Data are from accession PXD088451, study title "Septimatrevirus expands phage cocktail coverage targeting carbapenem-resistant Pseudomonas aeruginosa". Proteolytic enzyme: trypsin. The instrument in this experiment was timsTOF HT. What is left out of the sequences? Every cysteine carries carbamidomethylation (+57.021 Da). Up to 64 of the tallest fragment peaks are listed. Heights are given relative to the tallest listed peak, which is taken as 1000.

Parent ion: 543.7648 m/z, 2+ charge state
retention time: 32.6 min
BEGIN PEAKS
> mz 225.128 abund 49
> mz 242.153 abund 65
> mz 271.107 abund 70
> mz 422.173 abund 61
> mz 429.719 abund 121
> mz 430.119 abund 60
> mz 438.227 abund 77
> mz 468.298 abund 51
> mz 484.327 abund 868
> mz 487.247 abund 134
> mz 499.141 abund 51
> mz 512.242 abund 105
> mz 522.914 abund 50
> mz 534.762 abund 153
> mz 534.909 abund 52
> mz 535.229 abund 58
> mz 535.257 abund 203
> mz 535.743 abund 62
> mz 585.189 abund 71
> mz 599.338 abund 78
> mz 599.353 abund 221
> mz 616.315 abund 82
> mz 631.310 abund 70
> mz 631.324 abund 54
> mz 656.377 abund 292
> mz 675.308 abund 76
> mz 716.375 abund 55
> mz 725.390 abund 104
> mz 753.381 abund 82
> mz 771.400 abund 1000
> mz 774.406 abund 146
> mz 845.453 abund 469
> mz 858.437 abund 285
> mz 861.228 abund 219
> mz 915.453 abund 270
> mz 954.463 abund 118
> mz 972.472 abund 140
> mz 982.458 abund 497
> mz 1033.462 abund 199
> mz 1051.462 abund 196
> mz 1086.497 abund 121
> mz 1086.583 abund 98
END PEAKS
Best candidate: NGGSN(deam)GDPVLR
Confidence in the match: firm
Theoretical neutral mass: 1085.5102 Da | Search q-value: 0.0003 | Precursor neutral mass: 1085.515 Da
Marked peaks:
484.33	y4
599.35	y5
656.38	y6
771.40	y7
858.44	y8
429.72	y8++
915.45	y9
972.47	y10
753.38	y7-H2O
954.46	y10-H2O
585.19	b7-H2O
534.76	parent-H2O++
535.26	parent-NH3++